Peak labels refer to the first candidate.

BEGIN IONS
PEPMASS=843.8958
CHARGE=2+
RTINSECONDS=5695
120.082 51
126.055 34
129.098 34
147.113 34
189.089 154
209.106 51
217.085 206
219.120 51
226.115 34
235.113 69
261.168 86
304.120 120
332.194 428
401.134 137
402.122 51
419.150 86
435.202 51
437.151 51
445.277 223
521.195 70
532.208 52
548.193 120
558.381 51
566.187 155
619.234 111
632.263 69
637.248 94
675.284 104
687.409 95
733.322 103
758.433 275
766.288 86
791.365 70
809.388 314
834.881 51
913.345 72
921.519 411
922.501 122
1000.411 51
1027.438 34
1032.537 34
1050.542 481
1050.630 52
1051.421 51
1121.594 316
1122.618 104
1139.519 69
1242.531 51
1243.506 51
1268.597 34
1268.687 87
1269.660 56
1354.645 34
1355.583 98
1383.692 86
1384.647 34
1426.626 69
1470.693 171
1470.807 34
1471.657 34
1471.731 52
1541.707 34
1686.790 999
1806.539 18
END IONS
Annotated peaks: 147.113 = y1 +K, 332.194 = y3 +AN, 445.277 = y4 +I, 687.409 = y6 +EL, 758.433 = y7 +A, 921.519 = y8 +Y, 1050.542 = y9 +E, 1121.594 = y10 +A, 1383.692 = y12 +DF, 1470.693 = y13 +S, 217.085 = b2 +SE, 637.248 = b6, 766.288 = b7 +E, 1242.531 = b11, 1355.583 = b12 +I, 1426.626 = b13 +A, 1032.537 = y9-H2O, 791.365 = y14-H2O(2+), 401.134 = b4-H2O, 548.193 = b5-H2O, 619.234 = b6-H2O, 189.089 = a2, 834.881 = prec-H2O(2+), 1686.790 = prec, 120.082 = Imm-F
Peptide: SESDFAEYAELIANK
Match confidence: 0.99
Modifications: none
Precursor mass error: -0.8 ppm
Intensity explained: 65%
Bond coverage: 11 of 14
Measured neutral mass: 1685.777 Da

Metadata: Conditions of this sample: organism: Hordeum vulgare; material: seed embryo; extract: phosphopeptide enrichment (HAMMOC). Enzyme used for proteolysis: trypsin. Instrument for these spectra: TripleTOF 5600.